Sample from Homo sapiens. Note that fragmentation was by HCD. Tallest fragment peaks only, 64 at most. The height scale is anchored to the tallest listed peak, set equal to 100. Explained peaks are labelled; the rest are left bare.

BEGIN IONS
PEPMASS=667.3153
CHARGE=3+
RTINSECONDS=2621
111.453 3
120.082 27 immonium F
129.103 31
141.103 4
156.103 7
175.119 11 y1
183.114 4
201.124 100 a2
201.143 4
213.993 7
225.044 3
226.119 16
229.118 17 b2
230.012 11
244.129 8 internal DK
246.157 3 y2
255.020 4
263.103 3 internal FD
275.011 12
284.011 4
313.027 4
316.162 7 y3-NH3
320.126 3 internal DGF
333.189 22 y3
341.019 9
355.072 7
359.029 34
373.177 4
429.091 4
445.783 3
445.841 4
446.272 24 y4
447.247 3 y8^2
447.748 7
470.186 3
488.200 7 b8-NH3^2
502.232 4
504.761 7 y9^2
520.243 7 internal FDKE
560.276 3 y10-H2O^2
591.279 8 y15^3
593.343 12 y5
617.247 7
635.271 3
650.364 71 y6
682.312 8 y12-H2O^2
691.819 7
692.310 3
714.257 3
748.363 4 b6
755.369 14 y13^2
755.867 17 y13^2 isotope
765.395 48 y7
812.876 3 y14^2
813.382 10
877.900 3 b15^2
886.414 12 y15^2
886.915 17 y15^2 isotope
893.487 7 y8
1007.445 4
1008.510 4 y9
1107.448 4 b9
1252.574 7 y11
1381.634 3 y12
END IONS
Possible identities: {"DIFDKEDEDKDGFISAR": "99%"}
Elemental formula: C86H130N22O33
Error: +3.5 ppm
Neutral mass: 1998.924 Da
Residues the ladder does not order: D1-I2, D7-E8